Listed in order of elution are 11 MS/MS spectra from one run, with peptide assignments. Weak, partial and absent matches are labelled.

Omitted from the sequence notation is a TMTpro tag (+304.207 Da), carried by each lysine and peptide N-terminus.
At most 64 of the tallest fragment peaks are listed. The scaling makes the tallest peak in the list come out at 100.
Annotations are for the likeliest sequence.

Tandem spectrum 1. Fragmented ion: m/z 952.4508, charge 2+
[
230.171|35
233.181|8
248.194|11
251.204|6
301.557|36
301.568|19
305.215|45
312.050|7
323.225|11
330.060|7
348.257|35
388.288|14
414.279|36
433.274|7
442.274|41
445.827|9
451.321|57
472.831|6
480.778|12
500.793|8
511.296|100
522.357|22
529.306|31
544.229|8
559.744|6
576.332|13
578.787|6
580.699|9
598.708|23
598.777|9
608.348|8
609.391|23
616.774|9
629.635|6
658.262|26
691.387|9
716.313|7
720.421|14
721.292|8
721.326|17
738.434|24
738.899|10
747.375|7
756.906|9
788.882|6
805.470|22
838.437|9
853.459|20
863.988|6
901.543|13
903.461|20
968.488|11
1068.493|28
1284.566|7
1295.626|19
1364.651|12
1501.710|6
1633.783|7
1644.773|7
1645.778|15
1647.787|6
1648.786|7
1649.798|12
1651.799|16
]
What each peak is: y1 451.321 | y2 522.357 | y3 609.391 | y4 738.434 | y5 853.459 | y6 968.488 | y9 1295.626 | b1 442.274 | y4-H2O 720.421 | y10-H3PO4 1364.651 | b2-H3PO4 511.296 | b3-H3PO4 608.348 | b5-H3PO4 838.437 | b7-H3PO4 1068.493 | b9-H3PO4 1284.566 | a1 414.279 | p-H3PO4++ 903.461 | intact tag 305.215
Match: HS(ph)PTEDDESAK [90%]; or HSPT(ph)EDDESAK [10%]
The fragments leave the site open.
Mods: phosphorylation on S2
Share of listed intensity explained: 46%
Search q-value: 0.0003
Source protein: Microtubule-associated protein 1B (Map1b, P14873)

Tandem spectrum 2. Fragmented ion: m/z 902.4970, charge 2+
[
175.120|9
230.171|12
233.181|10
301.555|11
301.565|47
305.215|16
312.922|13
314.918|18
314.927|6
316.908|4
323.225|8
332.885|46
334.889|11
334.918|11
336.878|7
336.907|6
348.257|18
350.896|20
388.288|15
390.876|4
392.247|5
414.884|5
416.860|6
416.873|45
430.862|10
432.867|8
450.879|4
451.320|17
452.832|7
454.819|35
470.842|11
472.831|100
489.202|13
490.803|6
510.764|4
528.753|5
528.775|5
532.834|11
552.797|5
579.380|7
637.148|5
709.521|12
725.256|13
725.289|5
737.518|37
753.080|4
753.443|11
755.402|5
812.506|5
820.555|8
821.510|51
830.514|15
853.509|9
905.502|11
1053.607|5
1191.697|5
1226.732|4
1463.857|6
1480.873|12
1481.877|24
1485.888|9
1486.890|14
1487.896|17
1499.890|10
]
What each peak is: y1 451.320 | y3 579.380 | y5 753.443 | b1 737.518 | b2-CH4SO 820.555 | a1 709.521 | p-H3PO4++ 853.509 | intact tag 305.215
Match: KM(ox)S(ph)SSGAK [85%]
Mods: oxidation on M2 and phosphorylation on S3
Share of listed intensity explained: 13%
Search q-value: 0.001
Source protein: 2',3'-cyclic-nucleotide 3'-phosphodiesterase (Cnp, P16330)

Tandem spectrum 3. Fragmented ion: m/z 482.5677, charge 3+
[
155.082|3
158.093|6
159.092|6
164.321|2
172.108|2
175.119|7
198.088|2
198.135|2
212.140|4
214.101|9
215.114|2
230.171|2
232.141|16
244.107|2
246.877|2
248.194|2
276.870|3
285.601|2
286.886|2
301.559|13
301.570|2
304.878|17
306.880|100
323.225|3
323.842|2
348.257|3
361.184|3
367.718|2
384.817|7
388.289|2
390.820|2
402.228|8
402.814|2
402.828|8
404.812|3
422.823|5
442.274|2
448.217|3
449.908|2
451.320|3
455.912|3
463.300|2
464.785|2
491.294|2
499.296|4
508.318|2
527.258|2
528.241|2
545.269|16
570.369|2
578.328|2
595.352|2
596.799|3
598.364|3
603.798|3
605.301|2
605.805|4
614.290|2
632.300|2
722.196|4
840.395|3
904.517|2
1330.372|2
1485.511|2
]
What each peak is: y1 175.119 | y2 232.141 | y3 361.184 | y4 448.217 | y5 545.269 | b1 491.294 | b2 578.328 | b3++ 367.718 | y1-NH3 158.093 | y2-NH3 215.114 | y5-H2O 527.258 | y5-NH3 528.241 | y6-H3PO4 614.290 | b4-H3PO4++ 402.228 | a1 463.300 | p-H3PO4+++ 449.908 | imm W 159.092
Match: WSRS(ph)PSEGR [98%]
Mods: phosphorylation on S4
Share of listed intensity explained: 25%
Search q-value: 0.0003
Source protein: Voltage-dependent P/Q-type calcium channel subunit alpha-1A (Cacna1a, P97445)

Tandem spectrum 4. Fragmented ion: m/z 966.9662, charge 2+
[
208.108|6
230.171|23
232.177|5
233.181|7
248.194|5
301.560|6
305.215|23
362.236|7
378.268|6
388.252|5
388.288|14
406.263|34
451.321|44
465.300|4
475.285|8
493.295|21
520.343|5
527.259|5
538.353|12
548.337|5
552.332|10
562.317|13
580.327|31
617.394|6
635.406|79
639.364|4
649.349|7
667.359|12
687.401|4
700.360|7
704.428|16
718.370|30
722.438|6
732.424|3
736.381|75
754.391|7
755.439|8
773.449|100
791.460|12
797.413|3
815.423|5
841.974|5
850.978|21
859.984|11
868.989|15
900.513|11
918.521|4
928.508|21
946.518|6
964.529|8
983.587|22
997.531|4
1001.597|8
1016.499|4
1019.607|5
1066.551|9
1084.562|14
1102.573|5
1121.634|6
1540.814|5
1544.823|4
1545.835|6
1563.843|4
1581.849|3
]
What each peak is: y1 451.321 | y2 538.353 | y3 635.406 | b1 406.263 | b2 493.295 | b3 580.327 | b4 667.359 | y2-H2O 520.343 | y3-H2O 617.394 | y4-H3PO4 704.428 | y5-H3PO4 791.460 | y7-H3PO4 1001.597 | b2-H2O 475.285 | b3-H2O 562.317 | b4-H2O 649.349 | b5-H3PO4 736.381 | b7-H3PO4 946.518 | a1 378.268 | a2 465.300 | a3 552.332 | a4 639.364 | intact tag 305.215
Match: TSSSS(ph)PLSS(ph)PSK [65%]; or TSSSS(ph)PLS(ph)SPSK [30%]
The fragments leave the site open.
Source protein: Testis-expressed protein 2 (Tex2, Q6ZPJ0)

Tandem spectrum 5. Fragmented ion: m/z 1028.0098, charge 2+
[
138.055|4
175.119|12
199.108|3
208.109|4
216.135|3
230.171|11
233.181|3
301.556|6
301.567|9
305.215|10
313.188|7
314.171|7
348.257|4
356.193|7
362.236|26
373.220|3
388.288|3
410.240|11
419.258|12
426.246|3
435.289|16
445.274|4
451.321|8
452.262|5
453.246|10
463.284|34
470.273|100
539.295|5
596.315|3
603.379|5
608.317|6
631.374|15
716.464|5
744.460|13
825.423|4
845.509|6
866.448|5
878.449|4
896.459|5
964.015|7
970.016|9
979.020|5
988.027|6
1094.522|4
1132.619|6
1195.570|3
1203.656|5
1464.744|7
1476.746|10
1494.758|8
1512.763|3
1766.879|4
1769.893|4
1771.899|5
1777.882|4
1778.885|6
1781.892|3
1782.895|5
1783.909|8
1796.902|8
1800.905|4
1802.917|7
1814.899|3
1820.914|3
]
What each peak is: y1 175.119 | y3 373.220 | y4 470.273 | b1 362.236 | b2 463.284 | b4 631.374 | b5 744.460 | b6 845.509 | b9 1132.619 | b10 1203.656 | y3-NH3 356.193 | y4-H2O 452.262 | y4-NH3 453.246 | y5-H3PO4 539.295 | y8-H3PO4 825.423 | y9-H3PO4 896.459 | y15-H3PO4 1494.758 | b2-H2O 445.274 | a2 435.289 | a4 603.379 | a5 716.464 | p-H3PO4++ 979.020 | internal-TP 199.108 | intact tag 305.215
Match: GTPALTSEAAQSS(ph)PPTR [98%]
Mods: phosphorylation on S13
Share of listed intensity explained: 58%
Source protein: Ras-associating and dilute domain-containing protein (Radil, Q69Z89)

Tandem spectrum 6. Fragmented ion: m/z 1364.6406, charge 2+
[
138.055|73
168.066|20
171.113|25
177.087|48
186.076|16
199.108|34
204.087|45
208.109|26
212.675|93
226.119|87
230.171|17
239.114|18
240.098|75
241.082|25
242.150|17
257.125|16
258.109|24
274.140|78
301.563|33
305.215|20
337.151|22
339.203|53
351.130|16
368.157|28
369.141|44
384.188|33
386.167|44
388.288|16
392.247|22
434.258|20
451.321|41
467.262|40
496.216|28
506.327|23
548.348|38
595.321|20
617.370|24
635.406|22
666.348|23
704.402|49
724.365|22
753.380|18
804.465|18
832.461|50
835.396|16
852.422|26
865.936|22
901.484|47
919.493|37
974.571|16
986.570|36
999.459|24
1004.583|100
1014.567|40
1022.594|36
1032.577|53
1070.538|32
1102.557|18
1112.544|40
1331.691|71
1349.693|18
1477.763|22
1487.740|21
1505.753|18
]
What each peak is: y2 177.087 | y3 274.140 | b1 392.247 | b2 548.348 | y4-H2O 384.188 | b3-H3PO4 617.370 | b4-H3PO4 704.402 | b5-H3PO4 832.461 | b6-H3PO4 919.493 | b6-H2O 999.459 | b7-H3PO4 1032.577 | b7-H2O 1112.544 | b10-H3PO4 1331.691 | b12-H3PO4 1505.753 | b12-H3PO4++ 753.380 | b14-H3PO4++ 865.936 | internal-PQL 339.203 | internal-QQE-H2O 368.157 | internal-QQE 386.167 | internal-PQLQ 467.262 | internal-PQLQQ 595.321 | internal-PQLQQE 724.365 | intact tag 305.215
Match: SRS(ph)SQSLPSDSSPQLQQEQPTG [75%]; or SRSS(ph)QSLPSDSSPQLQQEQPTG [20%]
The fragments leave the site open.
Source protein: Synaptojanin-1 (Synj1, Q8CHC4)

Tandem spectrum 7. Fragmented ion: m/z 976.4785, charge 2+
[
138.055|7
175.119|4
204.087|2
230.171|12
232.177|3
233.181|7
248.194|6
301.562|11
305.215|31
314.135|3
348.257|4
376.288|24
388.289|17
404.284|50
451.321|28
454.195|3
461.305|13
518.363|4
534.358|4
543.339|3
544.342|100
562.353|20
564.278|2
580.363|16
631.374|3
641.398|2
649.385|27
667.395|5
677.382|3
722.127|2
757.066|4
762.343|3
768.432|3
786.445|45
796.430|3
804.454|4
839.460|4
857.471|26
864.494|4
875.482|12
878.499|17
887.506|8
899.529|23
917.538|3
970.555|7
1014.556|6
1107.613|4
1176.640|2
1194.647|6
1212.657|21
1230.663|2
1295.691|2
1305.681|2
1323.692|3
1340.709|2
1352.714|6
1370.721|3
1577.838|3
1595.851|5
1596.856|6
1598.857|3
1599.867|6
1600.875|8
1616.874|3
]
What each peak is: y1 451.321 | y2 580.363 | b1 404.284 | b2 461.305 | y2-H2O 562.353 | y3-H3PO4 649.385 | y4-H3PO4 786.445 | y5-H3PO4 899.529 | y6-H3PO4 1014.556 | y8-H3PO4 1212.657 | b3-H3PO4 544.342 | b4-H3PO4 641.398 | b6-H3PO4 857.471 | b7-H3PO4 970.555 | b8-H3PO4 1107.613 | a1 376.288 | internal-PTD 314.135 | internal-PTDIH 564.278 | intact tag 305.215
Match: VGT(ph)PTDIHS(ph)EK [98%]
Mods: phosphorylation on T3 and phosphorylation on S9
Share of listed intensity explained: 67%
Source protein: Ankyrin-2 (Ank2, Q8C8R3)

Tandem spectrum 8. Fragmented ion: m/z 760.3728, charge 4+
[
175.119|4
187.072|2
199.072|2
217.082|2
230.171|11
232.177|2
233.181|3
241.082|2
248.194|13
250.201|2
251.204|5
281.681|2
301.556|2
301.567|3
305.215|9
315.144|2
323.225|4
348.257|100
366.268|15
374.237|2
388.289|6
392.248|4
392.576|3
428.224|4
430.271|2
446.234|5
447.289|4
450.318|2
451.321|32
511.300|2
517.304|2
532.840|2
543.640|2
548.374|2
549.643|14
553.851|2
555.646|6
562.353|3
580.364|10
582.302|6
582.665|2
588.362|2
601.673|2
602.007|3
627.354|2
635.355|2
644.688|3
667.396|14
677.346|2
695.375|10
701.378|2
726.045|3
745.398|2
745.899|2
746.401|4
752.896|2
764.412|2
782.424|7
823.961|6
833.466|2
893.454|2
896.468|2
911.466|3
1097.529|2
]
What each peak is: y1 451.321 | y2 580.364 | y3 667.396 | y4 782.424 | y5 911.466 | y7 1097.529 | b1 392.248 | y2-H2O 562.353 | y2-H2O++ 281.681 | y4-H2O 764.412 | y5-H2O 893.454 | b3-H3PO4++ 447.289 | b5-H3PO4++ 553.851 | intact tag 305.215
Match: SKS(ph)GRS(ph)LNEDVGEEDSEK [75%]; or S(ph)KSGRS(ph)LNEDVGEEDSEK [25%]
The fragments leave the site open.
Source protein: Regulator of G-protein signaling 12 (Rgs12, Q8CGE9)

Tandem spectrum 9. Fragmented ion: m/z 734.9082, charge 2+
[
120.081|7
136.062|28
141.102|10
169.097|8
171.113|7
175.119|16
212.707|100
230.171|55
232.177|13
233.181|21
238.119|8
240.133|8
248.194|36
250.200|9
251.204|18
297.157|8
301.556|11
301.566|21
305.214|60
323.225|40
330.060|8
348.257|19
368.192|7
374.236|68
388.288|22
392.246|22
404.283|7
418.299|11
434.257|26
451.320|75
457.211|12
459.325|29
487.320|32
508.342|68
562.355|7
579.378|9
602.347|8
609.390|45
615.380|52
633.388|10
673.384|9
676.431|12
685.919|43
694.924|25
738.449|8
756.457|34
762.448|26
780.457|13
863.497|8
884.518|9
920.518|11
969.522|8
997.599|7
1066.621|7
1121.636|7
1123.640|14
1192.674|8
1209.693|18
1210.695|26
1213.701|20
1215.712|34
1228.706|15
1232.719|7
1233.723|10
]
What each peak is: y1 451.320 | y2 508.342 | y3 609.390 | y4 756.457 | y5 884.518 | y6 997.599 | y4-H2O 738.449 | b2-H3PO4 487.320 | b3-H3PO4 615.380 | b4-H3PO4 762.448 | b5-H3PO4 863.497 | b6-H3PO4 920.518 | p-H3PO4++ 685.919 | imm F 120.081 | intact tag 305.214
Match: S(ph)LQFTGK [99%]
Mods: phosphorylation on S1
Share of listed intensity explained: 35%
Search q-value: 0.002
Source protein: SUN domain-containing ossification factor (Suco, Q8C341)

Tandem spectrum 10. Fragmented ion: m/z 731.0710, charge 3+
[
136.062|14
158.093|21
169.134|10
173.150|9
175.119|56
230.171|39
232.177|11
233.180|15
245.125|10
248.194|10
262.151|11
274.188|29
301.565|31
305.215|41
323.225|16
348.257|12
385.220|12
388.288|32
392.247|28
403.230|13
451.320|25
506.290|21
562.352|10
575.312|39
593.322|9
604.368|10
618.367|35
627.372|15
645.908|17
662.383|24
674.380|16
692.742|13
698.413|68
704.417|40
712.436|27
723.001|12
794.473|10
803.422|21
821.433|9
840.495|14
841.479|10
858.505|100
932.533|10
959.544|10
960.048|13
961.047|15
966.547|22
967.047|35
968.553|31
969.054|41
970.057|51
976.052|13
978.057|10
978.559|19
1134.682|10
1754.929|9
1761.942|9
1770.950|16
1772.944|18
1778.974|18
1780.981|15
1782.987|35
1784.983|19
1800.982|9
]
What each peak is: y1 175.119 | y2 262.151 | y6 662.383 | y8 858.505 | y9++ 645.908 | b1 392.247 | b2 506.290 | y1-NH3 158.093 | y2-NH3 245.125 | y8-H2O 840.495 | y8-NH3 841.479 | y12-H3PO4++ 794.473 | b3-H3PO4 575.312 | b4-H3PO4 674.380 | b5-H3PO4 803.422 | b6-H3PO4++ 618.367 | p-H3PO4+++ 698.413 | intact tag 305.215
Match: SNS(ph)VEKPVSSLLSR [99%]
Mods: phosphorylation on S3
Share of listed intensity explained: 39%
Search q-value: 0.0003
Source protein: Ena/VASP-like protein (Evl, P70429)

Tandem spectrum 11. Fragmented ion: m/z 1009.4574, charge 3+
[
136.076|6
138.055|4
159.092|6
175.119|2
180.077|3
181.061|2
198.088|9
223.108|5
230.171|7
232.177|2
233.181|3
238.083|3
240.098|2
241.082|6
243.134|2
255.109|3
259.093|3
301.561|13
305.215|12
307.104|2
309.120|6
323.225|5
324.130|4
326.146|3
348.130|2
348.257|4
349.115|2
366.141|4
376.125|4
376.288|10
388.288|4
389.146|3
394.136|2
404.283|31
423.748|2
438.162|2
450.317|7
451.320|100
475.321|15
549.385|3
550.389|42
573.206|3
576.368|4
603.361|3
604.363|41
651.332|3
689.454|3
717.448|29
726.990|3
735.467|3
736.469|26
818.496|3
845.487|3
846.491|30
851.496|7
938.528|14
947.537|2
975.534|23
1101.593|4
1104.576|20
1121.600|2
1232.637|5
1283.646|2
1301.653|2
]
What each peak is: y1 451.320 | y2 550.389 | y3 736.469 | y4 851.496 | y5 938.528 | y6 1101.593 | b1 404.283 | b2 475.321 | b3 604.363 | b4 717.448 | b5 846.491 | b6 975.534 | b7 1104.576 | b8 1232.637 | b9-H3PO4 1301.653 | a1 376.288 | a3 576.368 | a4 689.454 | a5 818.496 | a6 947.537 | internal-EE-H2O 241.082 | internal-EL 243.134 | internal-EE 259.093 | internal-SDW 389.146 | imm Y 136.076 | imm W 159.092 | intact tag 305.215
Match: VAELEEEQS(ph)QGS(ph)SSYSDWVK [35%]; or VAELEEEQS(ph)QGSS(ph)SYSDWVK [25%]; or VAELEEEQS(ph)QGSSS(ph)YSDWVK [25%]
The fragments leave the site open.
Source protein: Microtubule-associated protein 1A (Map1a, Q9QYR6)

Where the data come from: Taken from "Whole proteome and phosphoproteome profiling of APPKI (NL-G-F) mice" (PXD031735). Species of origin: Mus musculus. Brain proteome and phosphoproteome of APP knock-in (NL-G-F) mice were profiled with TMT labelling and compared with wild type controls to understand molecular changes in amyloid pathology. Experimental condition: material: brain. enzyme=trypsin. Instrument: Q Exactive HF (fragmentation by HCD).